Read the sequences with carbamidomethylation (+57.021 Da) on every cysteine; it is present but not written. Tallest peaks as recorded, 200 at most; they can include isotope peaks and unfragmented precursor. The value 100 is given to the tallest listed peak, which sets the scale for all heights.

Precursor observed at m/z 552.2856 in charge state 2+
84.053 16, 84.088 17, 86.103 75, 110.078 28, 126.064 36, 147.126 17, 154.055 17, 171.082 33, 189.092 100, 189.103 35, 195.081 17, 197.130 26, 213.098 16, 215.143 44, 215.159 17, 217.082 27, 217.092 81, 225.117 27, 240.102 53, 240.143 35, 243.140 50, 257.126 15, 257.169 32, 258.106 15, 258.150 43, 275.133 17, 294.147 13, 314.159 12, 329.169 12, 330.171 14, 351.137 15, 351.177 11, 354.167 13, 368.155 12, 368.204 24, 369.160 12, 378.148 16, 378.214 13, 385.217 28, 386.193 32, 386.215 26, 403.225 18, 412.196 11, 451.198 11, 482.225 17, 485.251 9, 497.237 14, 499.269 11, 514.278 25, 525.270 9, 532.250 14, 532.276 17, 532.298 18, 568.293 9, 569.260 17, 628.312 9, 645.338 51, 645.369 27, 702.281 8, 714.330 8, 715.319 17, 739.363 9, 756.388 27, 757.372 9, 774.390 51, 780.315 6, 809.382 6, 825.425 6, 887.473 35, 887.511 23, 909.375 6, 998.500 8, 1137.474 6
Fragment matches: [(403.225, "y3"), (532.276, "y4"), (645.369, "y5"), (774.390, "y6"), (887.473, "y7"), (217.082, "b2"), (330.171, "b3"), (258.150, "y2-NH3"), (385.217, "y3-H2O"), (386.193, "y3-NH3"), (514.278, "y4-H2O"), (628.312, "y5-NH3"), (756.388, "y6-H2O"), (757.372, "y6-NH3"), (998.500, "y8-H2O"), (189.092, "a2")]
Possible peptides: {"SEIELEQQK": "99%"}
Calculated monoisotopic mass: 1102.5506 Da; Mass error: +5.5 ppm; Bonds covered: 5 of 8; Observed mass: 1102.557 Da; Residues whose order the peaks leave open: S1-E2, Q7-K9

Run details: The sample: organism: Helicobacter pylori. The protease used was trypsin.